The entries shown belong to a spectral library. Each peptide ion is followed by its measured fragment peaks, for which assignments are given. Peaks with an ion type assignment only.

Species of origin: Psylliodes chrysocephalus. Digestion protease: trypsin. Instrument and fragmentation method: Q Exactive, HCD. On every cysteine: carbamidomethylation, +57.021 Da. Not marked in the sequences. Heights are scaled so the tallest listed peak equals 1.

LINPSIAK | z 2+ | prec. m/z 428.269
Masse 742.448 Int. 0.03 "y7",
Masse 629.362 Int. 0.20 "y6",
Masse 515.319 Int. 0.17 "y5",
Masse 418.266 Int. 0.03 "y4",
Masse 369.214 Int. 0.02 "int. PSIA",
Masse 341.219 Int. 0.03 "b3",
Masse 331.234 Int. 0.03 "y3",
Masse 299.135 Int. 0.02 "int. NPS",
Masse 281.125 Int. 0.04 "int. NPS-H2O",
Masse 228.135 Int. 0.03 "int. IN",
Masse 227.175 Int. 0.19 "b2",
Masse 218.150 Int. 0.04 "y2",
Masse 212.102 Int. 0.04 "int. NP",
Masse 201.124 Int. 0.04 "y2-NH3",
Masse 200.140 Int. 0.02 "y2-H2O",
Masse 199.180 Int. 0.82 "a2",
Masse 185.129 Int. 0.03 "int. IA",
Masse 185.093 Int. 0.01 "int. PS",
Masse 157.134 Int. 0.09 "int. IA-CO",
Masse 147.113 Int. 0.07 "y1",
Masse 130.086 Int. 0.03 "y1-NH3",
Masse 129.102 Int. 0.06 "y1-H2O",
Masse 87.056 Int. 0.03 "N immonium",
Masse 86.097 Int. 1.00 "L/I immonium",
Masse 84.081 Int. 0.05 "K-NH3 immonium",
Masse 70.066 Int. 0.04 "P immonium"
Posterior probability: 0.99

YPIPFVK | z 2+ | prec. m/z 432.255
Masse 700.441 Int. 0.09 "y6",
Masse 603.385 Int. 0.08 "y5",
Masse 490.303 Int. 0.56 "y4",
Masse 350.723 Int. 0.35 "y6^2+",
Masse 344.196 Int. 0.10 "int. PFV",
Masse 261.123 Int. 0.14 "b2",
Masse 246.180 Int. 0.08 "y2",
Masse 245.129 Int. 0.11 "int. PF",
Masse 233.128 Int. 0.11 "a2",
Masse 217.134 Int. 0.05 "int. PF-CO",
Masse 211.144 Int. 0.19 "int. PI",
Masse 183.149 Int. 0.37 "int. PI-CO",
Masse 147.113 Int. 0.22 "y1",
Masse 136.076 Int. 1.00 "Y immonium",
Masse 130.087 Int. 0.12 "y1-NH3",
Masse 129.103 Int. 0.16 "y1-H2O",
Masse 120.081 Int. 0.45 "F immonium",
Masse 86.097 Int. 0.84 "L/I immonium",
Masse 84.081 Int. 0.13 "K-NH3 immonium",
Masse 72.081 Int. 0.29 "V immonium",
Masse 70.066 Int. 0.27 "P immonium"
Posterior probability: 0.95

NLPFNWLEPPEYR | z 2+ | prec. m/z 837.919
Masse 1447.704 Int. 0.19 "y11",
Masse 1350.647 Int. 0.05 "y10",
Masse 1203.581 Int. 0.16 "y9",
Masse 1089.536 Int. 0.16 "y8",
Masse 903.457 Int. 0.28 "y7",
Masse 790.375 Int. 0.27 "y6",
Masse 787.373 Int. 0.06 "int. PFNWLE",
Masse 772.374 Int. 0.07 "b6",
Masse 755.350 Int. 0.03 "b6-NH3",
Masse 724.354 Int. 0.09 "y11^2+",
Masse 715.843 Int. 0.07 "y11-NH3^2+",
Masse 715.345 Int. 0.03 "y11-H2O^2+",
Masse 661.331 Int. 1.00 "y5",
Masse 658.330 Int. 0.05 "int. PFNWL",
Masse 644.305 Int. 0.05 "y5-NH3",
Masse 564.279 Int. 0.03 "y4",
Masse 545.251 Int. 0.10 "int. PFNW",
Masse 414.214 Int. 0.03 "int. NWL",
Masse 359.171 Int. 0.32 "int. PFN",
Masse 338.182 Int. 0.14 "y2",
Masse 325.188 Int. 0.08 "b3",
Masse 301.129 Int. 0.04 "int. NW",
Masse 273.135 Int. 0.04 "int. NW-CO",
Masse 262.118 Int. 0.02 "int. FN",
Masse 245.129 Int. 0.17 "int. PF",
Masse 228.134 Int. 0.10 "b2",
Masse 217.133 Int. 0.18 "int. PF-CO",
Masse 211.144 Int. 0.02 "int. LP",
Masse 200.140 Int. 0.35 "a2",
Masse 183.149 Int. 0.03 "int. LP-CO",
Masse 175.119 Int. 0.07 "y1",
Masse 159.092 Int. 0.02 "W immonium",
Masse 136.076 Int. 0.12 "Y immonium",
Masse 120.081 Int. 0.11 "F immonium"
Posterior probability: 0.99

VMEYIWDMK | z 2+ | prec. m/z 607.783
Masse 1115.484 Int. 0.10 "y8",
Masse 984.447 Int. 0.33 "y7",
Masse 855.401 Int. 0.20 "y6",
Masse 692.346 Int. 0.13 "y5",
Masse 579.258 Int. 0.29 "y4",
Masse 393.178 Int. 0.20 "y3",
Masse 360.158 Int. 0.10 "b3",
Masse 278.152 Int. 0.25 "y2",
Masse 231.116 Int. 0.33 "b2",
Masse 203.121 Int. 1.00 "a2",
Masse 159.092 Int. 0.09 "W immonium",
Masse 147.113 Int. 0.16 "y1",
Masse 136.076 Int. 0.18 "Y immonium",
Masse 129.103 Int. 0.19 "y1-H2O",
Masse 104.053 Int. 0.17 "M immonium",
Masse 86.097 Int. 0.98 "L/I immonium"
Posterior probability: 0.99

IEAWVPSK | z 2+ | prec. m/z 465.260
Masse 816.422 Int. 0.08 "y7",
Masse 687.383 Int. 0.15 "y6",
Masse 616.341 Int. 0.03 "y5",
Masse 430.265 Int. 0.07 "y4",
Masse 387.166 Int. 0.05 "int. EAW",
Masse 369.155 Int. 0.02 "int. EAW-H2O",
Masse 357.192 Int. 0.01 "int. AWV",
Masse 331.198 Int. 0.59 "y3",
Masse 314.170 Int. 0.04 "b3",
Masse 313.186 Int. 0.04 "y3-H2O",
Masse 258.123 Int. 0.08 "int. AW",
Masse 243.134 Int. 0.31 "b2",
Masse 234.145 Int. 0.04 "y2",
Masse 215.139 Int. 0.47 "a2",
Masse 197.128 Int. 0.03 "int. VP",
Masse 185.091 Int. 0.01 "int. PS",
Masse 159.092 Int. 0.03 "W immonium",
Masse 147.112 Int. 0.09 "y1",
Masse 130.087 Int. 0.03 "y1-NH3",
Masse 129.103 Int. 0.05 "y1-H2O",
Masse 102.056 Int. 0.03 "E immonium",
Masse 86.097 Int. 1.00 "L/I immonium",
Masse 84.082 Int. 0.01 "K-NH3 immonium",
Masse 84.045 Int. 0.01 "E-H2O immonium",
Masse 72.082 Int. 0.03 "V immonium",
Masse 70.066 Int. 0.04 "P immonium"
Posterior probability: 0.99